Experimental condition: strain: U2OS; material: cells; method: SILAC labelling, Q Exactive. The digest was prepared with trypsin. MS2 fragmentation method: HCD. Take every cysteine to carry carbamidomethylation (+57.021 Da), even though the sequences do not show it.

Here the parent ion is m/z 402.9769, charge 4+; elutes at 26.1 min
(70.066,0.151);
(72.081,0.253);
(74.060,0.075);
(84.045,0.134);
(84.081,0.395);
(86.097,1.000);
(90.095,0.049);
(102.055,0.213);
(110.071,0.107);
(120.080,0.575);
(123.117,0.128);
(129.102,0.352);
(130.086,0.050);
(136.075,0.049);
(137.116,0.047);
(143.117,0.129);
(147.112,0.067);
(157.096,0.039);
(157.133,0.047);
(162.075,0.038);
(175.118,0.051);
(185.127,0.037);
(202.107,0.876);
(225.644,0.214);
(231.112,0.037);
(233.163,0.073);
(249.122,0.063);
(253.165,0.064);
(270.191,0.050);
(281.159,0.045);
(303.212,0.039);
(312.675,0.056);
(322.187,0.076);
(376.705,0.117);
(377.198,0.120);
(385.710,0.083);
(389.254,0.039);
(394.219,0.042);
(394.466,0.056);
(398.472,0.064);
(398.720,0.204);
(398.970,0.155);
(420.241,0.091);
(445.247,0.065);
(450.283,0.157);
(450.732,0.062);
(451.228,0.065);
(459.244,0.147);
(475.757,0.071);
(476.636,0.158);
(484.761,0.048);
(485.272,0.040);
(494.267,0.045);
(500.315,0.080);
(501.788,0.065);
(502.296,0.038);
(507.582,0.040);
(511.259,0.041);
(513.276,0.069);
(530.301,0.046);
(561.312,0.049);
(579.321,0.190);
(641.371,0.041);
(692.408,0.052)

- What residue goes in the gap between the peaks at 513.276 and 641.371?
  The gap is 128.095, which matches lysine (K), residue mass 128.095.

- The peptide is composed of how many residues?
  Length: 12 residues.

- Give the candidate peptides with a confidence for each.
  LRENKEFLEFRK, 99%

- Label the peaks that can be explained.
  74.060 (y(1)^2) | 84.045 (imm E-18) | 84.081 (imm K-17) | 86.097 (imm L/I) | 102.055 (imm E) | 120.080 (imm F) | 129.102 (y(1)-18) | 130.086 (y(1)-17) | 147.112 (y(1)) | 225.644 (y(3)^2) | 253.165 (b(2)-17) | 270.191 (b(2)) | 281.159 (y(4)-18^2) | 303.212 (y(2)) | 312.675 (b(5)-17^2) | 376.705 (b(6)-18^2) | 377.198 (b(6)-17^2) | 385.710 (b(6)^2) | 398.472 (precursor-18^4) | 398.720 (precursor-17^4) | 398.970 (precursor-17^4 iso1) | 420.241 (y(6)^2) | 450.283 (y(3)) | 450.732 (b(7)-17^2) | 459.244 (b(7)^2) | 475.757 (y(7)-18^2) | 484.761 (y(7)^2) | 513.276 (b(4)) | 561.312 (y(4)-18) | 579.321 (y(4)) | 641.371 (b(5)) | 692.408 (y(5))

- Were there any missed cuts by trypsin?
  3, namely after R2, K5 and R11.